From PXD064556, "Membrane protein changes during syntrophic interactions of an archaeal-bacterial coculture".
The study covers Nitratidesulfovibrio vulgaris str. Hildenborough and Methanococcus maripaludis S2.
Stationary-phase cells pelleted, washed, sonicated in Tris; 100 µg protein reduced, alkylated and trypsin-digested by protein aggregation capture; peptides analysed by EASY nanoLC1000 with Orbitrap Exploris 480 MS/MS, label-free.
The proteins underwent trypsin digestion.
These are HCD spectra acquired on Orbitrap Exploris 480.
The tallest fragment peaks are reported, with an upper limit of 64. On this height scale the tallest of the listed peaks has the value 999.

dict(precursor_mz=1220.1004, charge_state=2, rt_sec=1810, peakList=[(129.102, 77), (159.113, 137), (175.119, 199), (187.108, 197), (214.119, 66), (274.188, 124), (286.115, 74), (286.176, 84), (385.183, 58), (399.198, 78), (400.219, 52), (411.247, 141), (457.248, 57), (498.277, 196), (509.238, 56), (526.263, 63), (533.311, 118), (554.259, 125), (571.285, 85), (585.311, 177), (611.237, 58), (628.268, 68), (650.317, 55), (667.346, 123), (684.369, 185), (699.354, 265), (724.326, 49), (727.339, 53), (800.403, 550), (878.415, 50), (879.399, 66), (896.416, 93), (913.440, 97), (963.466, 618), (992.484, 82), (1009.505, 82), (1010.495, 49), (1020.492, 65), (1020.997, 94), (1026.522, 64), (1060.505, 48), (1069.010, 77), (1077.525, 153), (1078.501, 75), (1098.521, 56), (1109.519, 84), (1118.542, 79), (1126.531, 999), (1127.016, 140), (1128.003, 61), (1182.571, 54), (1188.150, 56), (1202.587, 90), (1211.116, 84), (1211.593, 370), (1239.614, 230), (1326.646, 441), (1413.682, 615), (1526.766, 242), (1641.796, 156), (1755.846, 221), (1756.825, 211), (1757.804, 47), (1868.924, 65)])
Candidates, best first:
#1 SVVNGNLNDLSSIYYTNSSHVR (confidence 0.99)
PTMs: none
Elemental formula: C104H163N31O37
Calculated mass: 2438.1826 Da
Backbone bonds with an ion: 19 of 21
From protein: Anaerobic Ribonucleoside-triphosphate reductase (nrdD, Q6M0P2)
Organism: Methanococcus maripaludis
Order taken from the database: S1-V2, G5-N6
Peaks accounted for:
175.119	y1
274.188	y2
411.247	y3
498.277	y4
585.311	y5
699.354	y6
800.403	y7
963.466	y8
1126.531	y9
1239.614	y10
1326.646	y11
1413.682	y12
1526.766	y13
1641.796	y14
1755.846	y15
878.415	y15²⁺
1868.924	y16
1020.492	y18²⁺
1077.525	y19²⁺
187.108	b2
286.176	b3
400.219	b4
571.285	b6
684.369	b7
913.440	b9
1026.522	b10
1069.010	y19-NH3²⁺
1118.542	y20-NH3²⁺
554.259	b6-NH3
667.346	b7-NH3
896.416	b9-NH3
1009.505	b10-NH3
1182.571	b12-H2O
159.113	a2
1211.593	prec-NH3²⁺
214.119	VN internal
286.115	NGN internal
385.183	VNGN internal
399.198	NGNL internal
1020.997	y18²⁺ iso1